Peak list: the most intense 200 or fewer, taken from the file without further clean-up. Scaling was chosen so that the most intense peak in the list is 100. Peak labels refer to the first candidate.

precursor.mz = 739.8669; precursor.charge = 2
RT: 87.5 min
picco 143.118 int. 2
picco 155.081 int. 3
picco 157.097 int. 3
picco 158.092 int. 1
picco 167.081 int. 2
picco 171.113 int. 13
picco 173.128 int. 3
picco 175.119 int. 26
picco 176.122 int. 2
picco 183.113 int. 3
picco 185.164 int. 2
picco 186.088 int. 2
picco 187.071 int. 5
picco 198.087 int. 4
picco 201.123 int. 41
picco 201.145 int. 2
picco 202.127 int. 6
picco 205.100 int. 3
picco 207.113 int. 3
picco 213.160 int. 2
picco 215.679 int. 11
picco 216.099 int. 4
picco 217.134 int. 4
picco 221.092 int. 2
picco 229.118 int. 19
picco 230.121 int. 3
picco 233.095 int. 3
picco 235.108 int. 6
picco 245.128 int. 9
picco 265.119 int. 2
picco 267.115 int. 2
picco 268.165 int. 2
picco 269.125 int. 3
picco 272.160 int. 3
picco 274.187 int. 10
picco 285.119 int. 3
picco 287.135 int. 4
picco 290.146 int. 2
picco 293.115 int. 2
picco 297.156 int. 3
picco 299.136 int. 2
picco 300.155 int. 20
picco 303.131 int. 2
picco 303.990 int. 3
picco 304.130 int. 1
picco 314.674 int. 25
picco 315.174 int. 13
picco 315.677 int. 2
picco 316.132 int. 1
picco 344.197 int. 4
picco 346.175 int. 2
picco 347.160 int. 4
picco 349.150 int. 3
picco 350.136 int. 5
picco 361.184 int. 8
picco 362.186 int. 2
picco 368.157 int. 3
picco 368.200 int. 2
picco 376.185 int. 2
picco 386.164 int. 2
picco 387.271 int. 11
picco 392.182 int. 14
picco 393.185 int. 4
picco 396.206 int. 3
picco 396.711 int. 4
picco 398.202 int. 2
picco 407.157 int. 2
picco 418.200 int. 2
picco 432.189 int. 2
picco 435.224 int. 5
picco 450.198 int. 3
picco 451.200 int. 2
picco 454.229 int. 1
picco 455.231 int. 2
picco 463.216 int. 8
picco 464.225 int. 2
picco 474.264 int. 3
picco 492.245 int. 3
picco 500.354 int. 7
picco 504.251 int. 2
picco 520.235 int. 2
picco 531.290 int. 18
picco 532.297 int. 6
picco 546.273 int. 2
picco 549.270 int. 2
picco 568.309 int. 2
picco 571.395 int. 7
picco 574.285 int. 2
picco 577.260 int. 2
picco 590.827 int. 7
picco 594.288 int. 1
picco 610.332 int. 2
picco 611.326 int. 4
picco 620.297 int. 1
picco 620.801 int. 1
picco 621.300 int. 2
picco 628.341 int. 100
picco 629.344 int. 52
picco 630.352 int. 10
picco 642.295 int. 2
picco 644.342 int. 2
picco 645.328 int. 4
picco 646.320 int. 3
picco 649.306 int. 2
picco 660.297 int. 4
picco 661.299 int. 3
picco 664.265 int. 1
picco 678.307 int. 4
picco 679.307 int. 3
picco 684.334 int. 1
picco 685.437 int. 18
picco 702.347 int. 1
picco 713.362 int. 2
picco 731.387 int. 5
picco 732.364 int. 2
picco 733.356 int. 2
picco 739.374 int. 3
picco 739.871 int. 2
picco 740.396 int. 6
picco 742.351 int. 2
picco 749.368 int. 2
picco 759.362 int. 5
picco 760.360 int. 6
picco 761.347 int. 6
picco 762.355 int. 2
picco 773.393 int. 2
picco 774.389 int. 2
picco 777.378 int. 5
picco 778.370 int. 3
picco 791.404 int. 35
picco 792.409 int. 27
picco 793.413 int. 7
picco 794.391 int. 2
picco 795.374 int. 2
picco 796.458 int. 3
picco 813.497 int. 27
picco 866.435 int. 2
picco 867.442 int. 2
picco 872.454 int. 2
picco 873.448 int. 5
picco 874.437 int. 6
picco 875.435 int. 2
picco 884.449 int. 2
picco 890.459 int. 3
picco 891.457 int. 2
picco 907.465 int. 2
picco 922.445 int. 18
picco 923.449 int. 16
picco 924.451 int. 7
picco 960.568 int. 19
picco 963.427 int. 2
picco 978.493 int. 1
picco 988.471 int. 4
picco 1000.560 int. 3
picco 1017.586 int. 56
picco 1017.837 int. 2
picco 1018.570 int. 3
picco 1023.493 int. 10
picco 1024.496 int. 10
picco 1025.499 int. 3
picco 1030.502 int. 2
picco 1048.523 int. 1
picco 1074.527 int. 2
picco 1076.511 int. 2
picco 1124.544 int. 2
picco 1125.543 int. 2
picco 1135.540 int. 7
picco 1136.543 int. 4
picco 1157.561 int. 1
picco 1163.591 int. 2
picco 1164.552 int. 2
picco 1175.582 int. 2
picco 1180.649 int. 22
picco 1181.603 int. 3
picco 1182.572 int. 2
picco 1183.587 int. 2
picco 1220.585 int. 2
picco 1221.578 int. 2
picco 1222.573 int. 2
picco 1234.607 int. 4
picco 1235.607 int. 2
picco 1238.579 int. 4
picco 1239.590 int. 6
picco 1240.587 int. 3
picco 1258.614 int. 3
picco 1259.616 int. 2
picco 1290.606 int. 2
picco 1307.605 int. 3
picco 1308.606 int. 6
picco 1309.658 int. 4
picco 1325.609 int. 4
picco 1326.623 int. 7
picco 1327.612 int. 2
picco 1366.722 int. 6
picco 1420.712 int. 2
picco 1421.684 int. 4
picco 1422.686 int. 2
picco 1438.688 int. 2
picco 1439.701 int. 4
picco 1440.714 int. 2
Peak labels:
175.119  y1 +R
531.290  y4 +ENI
646.320  y5 +D
761.347  y6 +D
874.437  y7 +L
988.471  y8 +N
1135.540  y9 +F
1234.607  y10 +V
245.128  b2 +PF
344.197  b3 +V
158.092  y1-NH3
217.134  a2
739.871  parent++
176.122  y1 isotope
532.297  y4 isotope
762.355  y6 isotope
875.435  y7 isotope
1136.543  y9 isotope
1235.607  y10 isotope
Possible sequences:
#1 PFVFNLDDENIR: probable
Modifications: none; Elemental formula: C67H99N17O21; Error: -0.6 ppm; Intensity explained: 10%; Cleavages seen: 8 of 11; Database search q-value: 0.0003; Neutral mass: 1477.719 Da

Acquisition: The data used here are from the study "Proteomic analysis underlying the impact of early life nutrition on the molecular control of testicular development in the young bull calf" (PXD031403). The sample was taken from Bos taurus. The peptides result from digestion with trypsin. Spectra from Q Exactive, fragmentation method HCD.